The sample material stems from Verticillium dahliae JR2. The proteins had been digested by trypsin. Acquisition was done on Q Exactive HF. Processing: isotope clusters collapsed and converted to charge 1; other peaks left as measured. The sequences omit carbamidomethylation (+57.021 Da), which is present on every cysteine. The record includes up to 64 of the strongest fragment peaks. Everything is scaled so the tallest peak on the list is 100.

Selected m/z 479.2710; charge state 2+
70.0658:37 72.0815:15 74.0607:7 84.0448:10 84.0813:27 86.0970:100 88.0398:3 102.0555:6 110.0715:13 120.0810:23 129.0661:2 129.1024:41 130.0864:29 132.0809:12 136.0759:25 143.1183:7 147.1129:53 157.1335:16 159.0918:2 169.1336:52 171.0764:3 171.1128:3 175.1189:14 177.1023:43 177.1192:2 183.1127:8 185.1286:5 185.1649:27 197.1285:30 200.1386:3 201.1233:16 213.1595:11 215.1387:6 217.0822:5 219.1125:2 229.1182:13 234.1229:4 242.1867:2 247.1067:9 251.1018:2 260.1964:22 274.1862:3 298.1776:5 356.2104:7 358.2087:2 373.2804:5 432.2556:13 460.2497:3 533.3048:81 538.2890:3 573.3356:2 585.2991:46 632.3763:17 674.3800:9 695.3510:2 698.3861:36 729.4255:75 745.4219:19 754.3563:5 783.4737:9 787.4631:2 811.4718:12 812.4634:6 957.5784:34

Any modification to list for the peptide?
No, none.

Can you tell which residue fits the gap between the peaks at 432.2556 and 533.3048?
The step is 101.0492; threonine (T) has residue mass 101.0477 and matches it.

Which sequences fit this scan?
LDPVTGLSR, probability 99%

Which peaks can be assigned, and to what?
- Imm-P, 70.07
- Imm-V, 72.08
- Imm-T, 74.06
- Imm-L/I, 86.10
- Imm-D, 88.04
- y1, 175.12
- a2, 201.12
- b2, 229.12
- a3, 298.18
- y7-H2O(2+), 356.21
- y3-NH3, 358.21
- y4, 432.26
- y5, 533.30
- y6, 632.38
- y7, 729.43

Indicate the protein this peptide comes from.
Trehalase (BJF96_g7255, A0AA44WEV5), residues 382 to 390 (not unique: other genes encoding it, 1).

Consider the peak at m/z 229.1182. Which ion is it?
m/z 229.1182, ion b2, the first 2 residues (LD), charge 1+.

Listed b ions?
b2.

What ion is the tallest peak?
The signal at m/z 86.0970 corresponds to Imm-L/I, namely the immonium ion of leucine or isoleucine.